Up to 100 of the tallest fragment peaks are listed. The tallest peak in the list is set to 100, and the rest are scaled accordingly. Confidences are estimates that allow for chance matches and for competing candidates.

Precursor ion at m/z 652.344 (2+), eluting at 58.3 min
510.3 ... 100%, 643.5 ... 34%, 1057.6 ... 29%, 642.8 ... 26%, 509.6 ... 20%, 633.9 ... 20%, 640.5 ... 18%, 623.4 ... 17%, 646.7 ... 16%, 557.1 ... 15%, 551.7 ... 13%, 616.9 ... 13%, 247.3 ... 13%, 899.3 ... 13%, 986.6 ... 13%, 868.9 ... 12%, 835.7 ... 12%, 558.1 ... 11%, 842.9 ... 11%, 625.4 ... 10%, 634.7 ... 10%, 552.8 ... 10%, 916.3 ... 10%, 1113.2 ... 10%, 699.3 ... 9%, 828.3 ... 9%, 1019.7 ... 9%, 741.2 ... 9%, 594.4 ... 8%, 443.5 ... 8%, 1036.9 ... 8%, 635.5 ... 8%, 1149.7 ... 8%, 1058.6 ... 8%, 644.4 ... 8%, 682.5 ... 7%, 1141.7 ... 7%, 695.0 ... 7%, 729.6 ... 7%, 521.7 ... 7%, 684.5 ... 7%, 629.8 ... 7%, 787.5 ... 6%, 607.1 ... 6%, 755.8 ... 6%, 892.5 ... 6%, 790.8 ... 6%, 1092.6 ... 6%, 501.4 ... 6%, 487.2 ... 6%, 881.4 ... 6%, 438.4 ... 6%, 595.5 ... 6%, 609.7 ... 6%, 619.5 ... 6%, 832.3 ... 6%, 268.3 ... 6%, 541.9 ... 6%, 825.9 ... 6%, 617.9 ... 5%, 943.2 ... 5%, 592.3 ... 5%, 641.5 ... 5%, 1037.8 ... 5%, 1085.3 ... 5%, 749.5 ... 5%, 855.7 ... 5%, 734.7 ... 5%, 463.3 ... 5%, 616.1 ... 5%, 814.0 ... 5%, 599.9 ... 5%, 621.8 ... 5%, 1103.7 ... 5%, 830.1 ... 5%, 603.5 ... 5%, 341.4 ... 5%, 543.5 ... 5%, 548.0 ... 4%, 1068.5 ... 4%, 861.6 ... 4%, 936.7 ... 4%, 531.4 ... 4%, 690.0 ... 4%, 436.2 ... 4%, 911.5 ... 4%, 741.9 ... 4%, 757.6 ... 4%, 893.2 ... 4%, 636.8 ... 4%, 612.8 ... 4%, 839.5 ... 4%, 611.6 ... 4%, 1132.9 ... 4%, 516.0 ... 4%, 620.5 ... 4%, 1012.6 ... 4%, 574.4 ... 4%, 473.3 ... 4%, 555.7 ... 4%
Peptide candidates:
  VFASEM[+15.9949]NAGIIK[+8.0142]: 99%
PTMs: oxidation on M6 and a heavy SILAC label on K12 | Molecular formula: C51[13C]6H94N12[15N]2O18S | Theoretical neutral mass: 1302.6733 Da | Matched intensity: 19% | Precursor neutral mass: 1302.673 Da
Peak annotations:
247.3 → b2
268.3 → y2
438.4 → y4
509.6 → y5
623.4 → y6
643.5 → p-H2O++
899.3 → y8
986.6 → y9
1057.6 → y10
1058.6 → y10 isotope
1149.7 → b11

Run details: Sampled organism(s): Mus musculus. Experimental condition: strain: MIN6; material: cell lysate; treatment: RNA pull-down; bait: Pax6os1 (heavy) mixed with Slc16a1 3' UTR control (light). Protease: trypsin. Setup: Orbitrap Fusion, CID. Fragment m/z values are accurate only to about 0.5.